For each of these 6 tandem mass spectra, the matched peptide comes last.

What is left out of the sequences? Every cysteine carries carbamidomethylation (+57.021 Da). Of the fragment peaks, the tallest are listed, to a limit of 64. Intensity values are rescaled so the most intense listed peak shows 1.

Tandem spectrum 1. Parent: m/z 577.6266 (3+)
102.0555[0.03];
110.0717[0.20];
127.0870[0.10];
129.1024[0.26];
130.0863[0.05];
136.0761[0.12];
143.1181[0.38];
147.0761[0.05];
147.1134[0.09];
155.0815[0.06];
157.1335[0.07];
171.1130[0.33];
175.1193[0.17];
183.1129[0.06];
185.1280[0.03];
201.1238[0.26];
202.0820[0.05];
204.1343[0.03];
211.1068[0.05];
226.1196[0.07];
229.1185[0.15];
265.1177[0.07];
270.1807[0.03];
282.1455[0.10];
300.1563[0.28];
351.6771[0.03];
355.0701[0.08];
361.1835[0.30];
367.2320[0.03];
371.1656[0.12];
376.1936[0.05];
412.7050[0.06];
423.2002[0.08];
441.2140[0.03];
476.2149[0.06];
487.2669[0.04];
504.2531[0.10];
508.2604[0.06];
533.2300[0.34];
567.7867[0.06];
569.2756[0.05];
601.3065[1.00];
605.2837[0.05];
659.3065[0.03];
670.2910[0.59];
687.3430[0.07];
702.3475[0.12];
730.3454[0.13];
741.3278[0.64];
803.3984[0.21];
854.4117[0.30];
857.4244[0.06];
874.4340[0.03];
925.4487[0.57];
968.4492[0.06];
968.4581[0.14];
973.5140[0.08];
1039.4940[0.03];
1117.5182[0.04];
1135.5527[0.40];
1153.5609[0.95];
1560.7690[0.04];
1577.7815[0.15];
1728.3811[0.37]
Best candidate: AVVTDKNEATTPQSNR
Estimated probability: 0.99
Chemical formula: C70H119N23O28 | Protein: Calpain-like cysteine peptidase, putative (Tb09.160.5550, Q38EJ3) | Protein positions: 507-522
Fragment matches:
Imm-E 102.0555
a2 143.1181
b2 171.1130
y1 175.1193
b3 270.1807
internal TTP-H2O 282.1455
internal TTP 300.1563
y6 2+ 351.6771
y3 376.1936
y4 504.2531
y5 601.3065
y6 702.3475
y7 803.3984
b8 857.4244
y8 874.4340
y10 1117.5182
y14 1560.7690

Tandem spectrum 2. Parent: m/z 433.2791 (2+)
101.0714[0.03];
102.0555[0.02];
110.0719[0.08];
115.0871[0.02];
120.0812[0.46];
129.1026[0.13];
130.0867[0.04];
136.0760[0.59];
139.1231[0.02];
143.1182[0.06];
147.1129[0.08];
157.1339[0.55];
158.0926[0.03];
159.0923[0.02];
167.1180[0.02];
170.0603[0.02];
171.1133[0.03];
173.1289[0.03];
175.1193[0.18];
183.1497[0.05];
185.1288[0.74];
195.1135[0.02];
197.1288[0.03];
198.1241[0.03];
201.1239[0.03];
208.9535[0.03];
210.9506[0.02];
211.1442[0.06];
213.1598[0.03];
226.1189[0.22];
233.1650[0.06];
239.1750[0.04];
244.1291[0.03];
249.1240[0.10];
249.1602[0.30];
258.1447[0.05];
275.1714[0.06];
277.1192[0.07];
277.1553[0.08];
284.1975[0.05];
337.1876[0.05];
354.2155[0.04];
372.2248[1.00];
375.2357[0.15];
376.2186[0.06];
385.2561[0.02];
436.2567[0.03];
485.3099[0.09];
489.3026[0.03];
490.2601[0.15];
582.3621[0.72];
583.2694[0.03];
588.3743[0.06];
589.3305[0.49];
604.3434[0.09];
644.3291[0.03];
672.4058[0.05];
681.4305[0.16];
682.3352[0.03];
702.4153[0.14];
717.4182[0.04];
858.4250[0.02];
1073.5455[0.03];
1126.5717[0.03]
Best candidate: ALVPLPQK
Estimated probability: 0.99
Chemical formula: C41H72N10O10 | Protein: Kinesin, putative (Tb05.3C6.520, Q582C4) | Protein positions: 940-947
Fragment matches:
Imm-Q 101.0714
y1-H2O 129.1026
y1-NH3 130.0867
y1 147.1129
a2 157.1339
b2-H2O 167.1180
internal PL-CO 183.1497
b2 185.1288
internal VP 197.1288
internal PQ-CO 198.1241
internal PL 211.1442
internal LV 213.1598
internal PQ 226.1189
y2-NH3 258.1447
y2 275.1714
b3 284.1975
y3-H2O 354.2155
y3 372.2248
internal PLPQ 436.2567
y4 485.3099
y5 582.3621
y6 681.4305
b7-NH3 702.4153

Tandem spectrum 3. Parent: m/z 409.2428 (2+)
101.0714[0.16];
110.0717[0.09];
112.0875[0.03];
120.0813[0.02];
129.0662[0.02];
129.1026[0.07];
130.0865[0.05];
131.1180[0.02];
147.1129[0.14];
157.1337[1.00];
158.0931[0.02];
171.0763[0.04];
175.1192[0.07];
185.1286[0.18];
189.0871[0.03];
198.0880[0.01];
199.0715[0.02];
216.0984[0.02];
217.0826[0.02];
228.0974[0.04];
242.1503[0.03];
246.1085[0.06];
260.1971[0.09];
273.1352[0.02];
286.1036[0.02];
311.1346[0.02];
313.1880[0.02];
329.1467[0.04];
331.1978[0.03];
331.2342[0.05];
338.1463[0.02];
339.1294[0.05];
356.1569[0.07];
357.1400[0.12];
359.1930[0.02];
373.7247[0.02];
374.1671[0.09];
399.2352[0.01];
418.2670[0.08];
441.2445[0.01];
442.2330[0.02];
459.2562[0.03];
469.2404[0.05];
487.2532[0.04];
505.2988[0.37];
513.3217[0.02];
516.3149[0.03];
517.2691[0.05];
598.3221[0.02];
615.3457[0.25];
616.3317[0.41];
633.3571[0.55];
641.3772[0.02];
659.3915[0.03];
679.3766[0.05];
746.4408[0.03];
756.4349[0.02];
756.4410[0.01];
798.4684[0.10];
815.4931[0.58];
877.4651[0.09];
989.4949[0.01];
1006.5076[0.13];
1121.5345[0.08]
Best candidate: ALQSSAIK
Estimated probability: 0.99
Chemical formula: C35H64N10O12 | Protein: Fructose-bisphosphate aldolase, glycosomal (ALD, P07752) | Protein positions: 315-322
Fragment matches:
Imm-Q 101.0714
y1-H2O 129.1026
y1-NH3 130.0865
y1 147.1129
a2 157.1337
b2 185.1286
internal QS-H2O 198.0880
internal QS 216.0984
internal SSA-H2O 228.0974
internal LQ 242.1503
internal SSA 246.1085
y2 260.1971
b3 313.1880
y3 331.2342
internal SSAI 359.1930
y7 2+ 373.7247
internal QSSA 374.1671
y4 418.2670
a5 459.2562
b5-H2O 469.2404
b5 487.2532
y5 505.2988
y6-H2O 615.3457
y6-NH3 616.3317
y6 633.3571
y7 746.4408

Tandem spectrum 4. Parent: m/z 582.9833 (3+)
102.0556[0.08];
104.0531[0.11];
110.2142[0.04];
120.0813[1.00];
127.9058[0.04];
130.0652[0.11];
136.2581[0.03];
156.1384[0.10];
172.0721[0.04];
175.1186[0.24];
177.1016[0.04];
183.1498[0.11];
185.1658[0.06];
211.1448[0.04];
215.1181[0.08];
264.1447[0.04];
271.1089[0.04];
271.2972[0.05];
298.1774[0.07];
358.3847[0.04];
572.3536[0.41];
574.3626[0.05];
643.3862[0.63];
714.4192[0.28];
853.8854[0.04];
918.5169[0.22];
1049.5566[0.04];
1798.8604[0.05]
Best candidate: WTPLSLMGFAAGNLLR
Estimated probability: 0.90
Chemical formula: C81H127N21O20S
Fragment matches:
Imm-M 104.0531
Imm-F 120.0813
internal GN 172.0721
y1 175.1186
internal PL-CO 183.1498
internal PL 211.1448
internal PLS 298.1774
y5 572.3536
y6 643.3862
y7 714.4192
y9 918.5169
y10 1049.5566

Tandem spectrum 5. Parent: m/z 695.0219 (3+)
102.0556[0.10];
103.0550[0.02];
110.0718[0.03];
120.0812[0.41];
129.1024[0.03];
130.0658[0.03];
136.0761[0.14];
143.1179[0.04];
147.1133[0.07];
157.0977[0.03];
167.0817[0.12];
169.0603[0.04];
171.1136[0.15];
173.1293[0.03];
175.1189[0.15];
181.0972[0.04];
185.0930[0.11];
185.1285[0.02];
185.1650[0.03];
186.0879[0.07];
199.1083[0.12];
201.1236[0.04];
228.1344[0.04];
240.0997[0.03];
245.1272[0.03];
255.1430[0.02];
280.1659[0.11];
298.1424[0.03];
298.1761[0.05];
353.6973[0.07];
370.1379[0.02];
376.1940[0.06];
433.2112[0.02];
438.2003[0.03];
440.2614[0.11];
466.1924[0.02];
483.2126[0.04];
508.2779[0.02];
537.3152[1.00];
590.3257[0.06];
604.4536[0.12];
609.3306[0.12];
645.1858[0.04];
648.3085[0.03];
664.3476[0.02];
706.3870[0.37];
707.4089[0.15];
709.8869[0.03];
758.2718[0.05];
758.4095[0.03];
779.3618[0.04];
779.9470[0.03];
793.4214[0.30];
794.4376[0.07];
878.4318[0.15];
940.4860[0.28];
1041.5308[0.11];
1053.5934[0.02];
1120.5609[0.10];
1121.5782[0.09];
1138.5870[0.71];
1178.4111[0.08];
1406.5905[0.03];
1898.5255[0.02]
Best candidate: ANDSLFPSLPTFSPTSFVR
Estimated probability: 0.99
Chemical formula: C96H143N23O29 | Protein: Transmembrane protein (Tb10.70.3970, Q38BQ1) | Protein positions: 385-403
Fragment matches:
Imm-F 120.0812
internal PS-CO 157.0977
internal PS-H2O 167.0817
b2-NH3 169.0603
internal PT-CO 171.1136
internal SL-CO 173.1293
y1 175.1189
internal PT-H2O 181.0972
internal PS 185.0930
b2 186.0879
internal PT 199.1083
internal SL 201.1236
internal FP 245.1272
internal PSL-H2O 280.1659
internal PSL 298.1761
y6 2+ 353.6973
b4-H2O 370.1379
b5-H2O 483.2126
y4 508.2779
y5 609.3306
b6 648.3085
y6 706.3870
y7 793.4214
y8 940.4860
y9 1041.5308
y10-H2O 1120.5609
y10-NH3 1121.5782
y10 1138.5870

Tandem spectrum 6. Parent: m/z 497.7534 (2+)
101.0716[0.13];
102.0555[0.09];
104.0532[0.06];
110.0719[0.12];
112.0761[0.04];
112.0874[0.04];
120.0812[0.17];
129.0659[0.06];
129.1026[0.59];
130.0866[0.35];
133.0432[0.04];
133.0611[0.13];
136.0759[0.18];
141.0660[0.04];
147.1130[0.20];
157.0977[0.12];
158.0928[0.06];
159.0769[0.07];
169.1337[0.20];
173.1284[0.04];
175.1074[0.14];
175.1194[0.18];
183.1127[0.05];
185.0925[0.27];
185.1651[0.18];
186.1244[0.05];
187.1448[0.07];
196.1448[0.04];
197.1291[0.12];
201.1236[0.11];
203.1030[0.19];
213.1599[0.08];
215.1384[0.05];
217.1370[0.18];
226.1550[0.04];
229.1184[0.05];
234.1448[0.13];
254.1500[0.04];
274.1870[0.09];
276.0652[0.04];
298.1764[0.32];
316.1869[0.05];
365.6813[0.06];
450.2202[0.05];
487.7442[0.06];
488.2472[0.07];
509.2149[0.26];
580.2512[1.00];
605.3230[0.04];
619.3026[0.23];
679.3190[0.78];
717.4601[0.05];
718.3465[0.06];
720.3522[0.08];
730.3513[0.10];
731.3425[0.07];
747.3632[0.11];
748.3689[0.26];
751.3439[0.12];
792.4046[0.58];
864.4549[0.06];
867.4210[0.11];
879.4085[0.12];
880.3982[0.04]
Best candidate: TTLVASCSR
Estimated probability: 0.99
Chemical formula: C39H71N13O15S | Protein: Immunodominant antigen, putative (Tb07.5F10.700, Q57UM8) | Protein positions: 249-257
Fragment matches:
Imm-R-NH3 112.0874
Imm-C(cam) 133.0432
internal AS-H2O 141.0660
y1-NH3 158.0928
internal AS 159.0769
a2 175.1074
y1 175.1194
b2-H2O 185.0925
internal LV-CO 185.1651
internal TL-CO 187.1448
internal TL-H2O 197.1291
b2 203.1030
internal LV 213.1599
internal TL 215.1384
b3-H2O 298.1764
b3 316.1869
y4 509.2149
y5 580.2512
y6 679.3190
y7 792.4046

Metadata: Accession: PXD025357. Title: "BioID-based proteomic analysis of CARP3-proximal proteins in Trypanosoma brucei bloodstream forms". Sample: Trypanosoma brucei. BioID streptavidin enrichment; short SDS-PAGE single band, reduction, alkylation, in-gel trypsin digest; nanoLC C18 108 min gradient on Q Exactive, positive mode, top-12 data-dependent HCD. The proteins underwent trypsin digestion. Mass spectrometer: Q Exactive. These are deconvoluted peaks, so an ion of higher charge, the precursor included, can appear at its 1+ m/z.